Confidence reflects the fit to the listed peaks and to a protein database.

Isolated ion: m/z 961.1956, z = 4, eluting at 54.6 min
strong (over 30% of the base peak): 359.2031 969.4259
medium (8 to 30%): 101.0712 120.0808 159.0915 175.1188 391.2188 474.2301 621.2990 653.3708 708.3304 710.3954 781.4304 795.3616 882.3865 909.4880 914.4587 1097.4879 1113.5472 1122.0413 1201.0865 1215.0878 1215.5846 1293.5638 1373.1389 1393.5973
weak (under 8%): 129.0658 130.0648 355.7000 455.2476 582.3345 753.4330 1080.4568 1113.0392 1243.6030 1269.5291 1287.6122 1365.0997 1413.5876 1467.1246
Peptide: GRPASLAGAQFGGSGLEDRPSSGSWGSGDQSSSSFDPSR (99%)
Mods: none
Formula: C159H241N51O61
Backbone bonds with an ion: 20 of 38
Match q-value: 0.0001
Organism: Homo sapiens
Measured neutral mass: 3840.753 Da
Order taken from the database: G1-L6, G12-R19, P20-S24, G28-D29, P37-S38
Ion assignments:
101.0712: Q immonium
120.0808: F immonium
129.0658: internal-AG
159.0915: W immonium
175.1188: y1
355.7000: b8 2+
359.2031: y3
391.2188: b9 2+
455.2476: b10 2+
474.2301: y4
582.3345: b6
621.2990: y5
653.3708: b7
708.3304: y6
710.3954: b8
753.4330: a9
781.4304: b9
795.3616: y7
882.3865: y8
909.4880: b10
914.4587: b19 2+
969.4259: y9
1080.4568: y10-NH3
1097.4879: y10
1113.0392: b24-H2O 2+
1113.5472: b24-H2O 2+ isotope
1122.0413: b24 2+
1215.0878: b25 2+
1215.5846: b25 2+ isotope
1243.6030: b26 2+
1269.5291: y12
1373.1389: b29 2+
1393.5973: y28 2+
1413.5876: y14
1467.1246: y29 2+

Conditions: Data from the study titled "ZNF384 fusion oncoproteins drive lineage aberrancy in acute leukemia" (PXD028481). Sample organism: Homo sapiens. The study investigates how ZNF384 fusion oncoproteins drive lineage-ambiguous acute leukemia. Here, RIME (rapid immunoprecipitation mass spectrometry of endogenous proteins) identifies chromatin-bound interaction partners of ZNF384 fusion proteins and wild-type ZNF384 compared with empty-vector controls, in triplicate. Digestion of the proteins employed trypsin. Acquisition: HCD on Q Exactive.